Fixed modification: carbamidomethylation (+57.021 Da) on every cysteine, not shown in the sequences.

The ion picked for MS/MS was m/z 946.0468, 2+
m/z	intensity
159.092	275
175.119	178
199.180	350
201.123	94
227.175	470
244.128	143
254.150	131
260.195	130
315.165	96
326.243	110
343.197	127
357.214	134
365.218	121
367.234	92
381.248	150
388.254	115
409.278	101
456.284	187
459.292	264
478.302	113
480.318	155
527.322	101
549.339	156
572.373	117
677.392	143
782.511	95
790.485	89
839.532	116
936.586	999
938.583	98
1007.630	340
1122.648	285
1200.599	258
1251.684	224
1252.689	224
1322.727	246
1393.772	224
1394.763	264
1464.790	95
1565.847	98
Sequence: IIVTAAAEDAPGPLLAQLK, probability 99%
Theoretical neutral mass: 1890.0826 Da
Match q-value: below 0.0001
Organism: Ruegeria pomeroyi
Measured neutral mass: 1890.079 Da
Identified fragments: 199.18 a2 | 201.12 VT internal | 227.18 b2 | 244.13 TAA internal | 260.20 y2 | 315.17 TAAA internal | 326.24 b3 | 343.20 VTAA internal | 365.22 PGPL internal | 381.25 GPLL internal | 388.25 y3 | 409.28 b4-18 | 459.29 y4 | 478.30 PGPLL internal | 480.32 b5-18 | 549.34 PGPLLA internal | 572.37 y5 | 782.51 y7 | 839.53 y8 | 936.59 y9 | 1007.63 y10 | 1122.65 y11 | 1251.68 y12 | 1252.69 y12 M+1 | 1322.73 y13 | 1393.77 y14 | 1394.76 y14 M+1 | 1464.79 y15 | 1565.85 y16

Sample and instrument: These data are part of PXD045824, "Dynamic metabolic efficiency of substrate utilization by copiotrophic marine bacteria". Species in the dataset: Alteromonas macleodii and Ruegeria pomeroyi DSS-3. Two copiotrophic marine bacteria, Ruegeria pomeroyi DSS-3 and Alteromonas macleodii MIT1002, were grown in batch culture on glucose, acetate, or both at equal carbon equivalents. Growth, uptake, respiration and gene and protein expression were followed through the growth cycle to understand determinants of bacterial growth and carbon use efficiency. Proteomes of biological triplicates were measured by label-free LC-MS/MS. Sample conditions: strain: DSS-3; material: cells; medium: acetate. Proteolysis: trypsin. Run on Orbitrap Fusion.